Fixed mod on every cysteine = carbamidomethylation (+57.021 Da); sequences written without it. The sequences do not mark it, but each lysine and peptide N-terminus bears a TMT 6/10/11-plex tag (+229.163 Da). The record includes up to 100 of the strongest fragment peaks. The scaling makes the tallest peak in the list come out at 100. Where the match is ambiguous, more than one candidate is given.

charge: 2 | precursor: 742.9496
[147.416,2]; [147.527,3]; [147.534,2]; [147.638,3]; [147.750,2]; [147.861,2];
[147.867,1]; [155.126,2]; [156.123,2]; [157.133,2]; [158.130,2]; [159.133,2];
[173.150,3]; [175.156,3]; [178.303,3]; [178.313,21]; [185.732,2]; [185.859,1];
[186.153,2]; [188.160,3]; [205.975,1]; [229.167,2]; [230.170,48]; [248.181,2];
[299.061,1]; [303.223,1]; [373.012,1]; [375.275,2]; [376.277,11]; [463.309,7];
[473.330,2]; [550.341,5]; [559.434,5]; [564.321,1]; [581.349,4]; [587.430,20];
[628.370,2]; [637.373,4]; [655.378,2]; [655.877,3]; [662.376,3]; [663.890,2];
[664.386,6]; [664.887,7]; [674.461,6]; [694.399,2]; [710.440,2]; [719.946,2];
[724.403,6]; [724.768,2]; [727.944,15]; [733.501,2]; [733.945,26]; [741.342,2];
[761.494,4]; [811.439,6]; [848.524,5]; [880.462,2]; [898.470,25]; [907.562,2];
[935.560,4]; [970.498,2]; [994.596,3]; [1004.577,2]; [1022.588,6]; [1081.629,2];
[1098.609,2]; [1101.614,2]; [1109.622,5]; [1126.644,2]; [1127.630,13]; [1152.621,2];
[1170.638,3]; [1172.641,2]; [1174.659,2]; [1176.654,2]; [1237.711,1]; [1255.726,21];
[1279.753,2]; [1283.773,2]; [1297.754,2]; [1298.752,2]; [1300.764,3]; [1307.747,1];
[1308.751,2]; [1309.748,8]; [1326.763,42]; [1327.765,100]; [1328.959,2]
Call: KSSSSSSK (confidence 0.99)
Calculated monoisotopic mass: 1483.8815 Da
Bond coverage: 7 of 7
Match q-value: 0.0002
Precursor neutral mass: 1483.885 Da
Fragment ions: y1 = 376.277, y2 = 463.309, y3 = 550.341, y4 = 637.373, y5 = 724.403, y6 = 811.439, y7 = 898.470, b1 = 587.430, b2 = 674.461, b3 = 761.494, b4 = 848.524, b5 = 935.560, b6 = 1022.588, b7 = 1109.622, y7-H2O = 880.462, b6-H2O = 1004.577, a1 = 559.434, a3 = 733.501, a5 = 907.562, a6 = 994.596, a7 = 1081.629, precursor-H2O++ = 733.945, intact tag = 230.170

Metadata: The biological source of the sample is Arabidopsis thaliana. Recorded for this sample: strain: Col-4; material: seedlings; genotype: wild type; medium: half-strength Murashige and Skoog, 1% sucrose, agar; fraction: 5. Peptides were produced with trypsin as the protease. Instrument and fragmentation method: Orbitrap Fusion Lumos, HCD.